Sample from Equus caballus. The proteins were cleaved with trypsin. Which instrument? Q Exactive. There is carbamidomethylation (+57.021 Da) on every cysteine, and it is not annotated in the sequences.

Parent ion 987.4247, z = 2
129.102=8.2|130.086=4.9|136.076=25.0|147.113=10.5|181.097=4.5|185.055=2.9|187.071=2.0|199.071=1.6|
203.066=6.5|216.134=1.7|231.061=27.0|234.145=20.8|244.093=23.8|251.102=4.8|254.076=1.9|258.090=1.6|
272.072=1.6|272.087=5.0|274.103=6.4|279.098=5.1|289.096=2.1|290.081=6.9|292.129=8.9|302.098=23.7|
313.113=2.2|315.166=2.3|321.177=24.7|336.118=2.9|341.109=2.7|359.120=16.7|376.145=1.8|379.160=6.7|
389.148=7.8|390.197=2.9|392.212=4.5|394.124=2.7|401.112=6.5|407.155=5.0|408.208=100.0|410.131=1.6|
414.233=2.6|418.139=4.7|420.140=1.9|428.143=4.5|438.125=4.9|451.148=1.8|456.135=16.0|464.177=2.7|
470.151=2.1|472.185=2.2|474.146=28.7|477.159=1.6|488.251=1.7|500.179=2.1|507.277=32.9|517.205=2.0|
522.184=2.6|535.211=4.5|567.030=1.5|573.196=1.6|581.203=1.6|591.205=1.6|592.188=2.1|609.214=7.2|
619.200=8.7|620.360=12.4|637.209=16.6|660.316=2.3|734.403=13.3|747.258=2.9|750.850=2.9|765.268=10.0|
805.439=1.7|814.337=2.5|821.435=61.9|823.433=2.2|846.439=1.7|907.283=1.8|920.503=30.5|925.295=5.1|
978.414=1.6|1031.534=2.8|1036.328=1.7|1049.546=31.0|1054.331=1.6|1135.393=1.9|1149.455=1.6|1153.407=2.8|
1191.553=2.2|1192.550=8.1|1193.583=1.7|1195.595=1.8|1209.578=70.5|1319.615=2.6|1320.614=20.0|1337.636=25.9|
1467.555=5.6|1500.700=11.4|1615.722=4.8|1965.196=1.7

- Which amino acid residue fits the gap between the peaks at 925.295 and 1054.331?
  The match is glutamate (E): gap 129.036, residue mass 129.043.

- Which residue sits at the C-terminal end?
  K = lysine.

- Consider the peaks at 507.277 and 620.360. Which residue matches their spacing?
  The observed gap, 113.083, agrees with the residue mass of leucine or isoleucine (L/I), 113.084.

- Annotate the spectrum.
  y4 408.208; y11 1209.578; y8 821.435; y5 507.277; y10 1049.546; y9 920.503; b5 474.146; b2 231.061; y12 1337.636; immonium Y 136.076; y3 321.177; DAG internal 244.093; b3 302.098; y2 234.145; y12-17 1320.614; b4 359.120; b6 637.209; b5-18 456.135; y7 734.403; y6 620.360; y13 1500.700; y1 147.113; b7 765.268; YQ internal 292.129; b6-18 619.200; y1-18 129.102; y11-17 1192.550; CEV internal 389.148; a6 609.214; CE internal 290.081; a2 203.066; a3 274.103; b13 1467.555; DY internal 279.098; b8 925.295; DYQ internal 407.155; y1-17 130.086; y14 1615.722; DY-28 internal 251.102; QCE internal 418.139; GDY internal 336.118; y4-18 390.197; y13^2 750.850; b7-18 747.258; b10 1153.407; y10-18 1031.534; b4-18 341.109; GDYQ internal 464.177; y12-18 1319.615; VSNL internal 414.233; y12-18^2 660.316; SNL internal 315.166; QC internal 289.096; DA internal 187.071; QCEV internal 517.205; b10-18 1135.393; b8-18 907.283; y2-18 216.134; b9-18 1036.328; YQCE internal 581.203; prec-18^2 978.414; b9 1054.331; CE-18 internal 272.072

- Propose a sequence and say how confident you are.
  DDAGDYQCEVSNLVSSSK
Assignment confidence: 0.99